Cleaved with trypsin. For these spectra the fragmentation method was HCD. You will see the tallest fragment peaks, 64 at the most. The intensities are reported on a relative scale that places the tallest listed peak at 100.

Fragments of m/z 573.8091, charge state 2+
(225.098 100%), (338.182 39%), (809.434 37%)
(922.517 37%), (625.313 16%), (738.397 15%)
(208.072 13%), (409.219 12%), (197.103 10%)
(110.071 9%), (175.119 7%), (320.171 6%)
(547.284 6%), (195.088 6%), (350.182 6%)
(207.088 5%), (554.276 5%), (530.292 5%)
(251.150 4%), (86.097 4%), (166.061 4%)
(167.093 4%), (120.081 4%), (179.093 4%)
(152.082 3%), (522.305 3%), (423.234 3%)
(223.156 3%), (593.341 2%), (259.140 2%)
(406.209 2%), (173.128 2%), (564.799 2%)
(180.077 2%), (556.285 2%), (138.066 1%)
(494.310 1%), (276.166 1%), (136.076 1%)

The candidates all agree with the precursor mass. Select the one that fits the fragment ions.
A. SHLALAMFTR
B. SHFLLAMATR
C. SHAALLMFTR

Choose A, SHLALAMFTR.

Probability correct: 99%
Peak annotations: 175.119 (y1) | 276.166 (y2) | 423.234 (y3) | 554.276 (y4) | 625.313 (y5) | 738.397 (y6) | 809.434 (y7) | 922.517 (y8) | 530.292 (y9++) | 225.098 (b2) | 338.182 (b3) | 409.219 (b4) | 522.305 (b5) | 593.341 (b6) | 259.140 (y2-NH3) | 406.209 (y3-NH3) | 207.088 (b2-H2O) | 320.171 (b3-H2O) | 197.103 (a2) | 494.310 (a5) | 564.799 (precursor-H2O++) | 223.156 (int. HL-CO) | 251.150 (int. HL) | 86.097 (imm. L/I) | 110.071 (imm. H) | 120.081 (imm. F)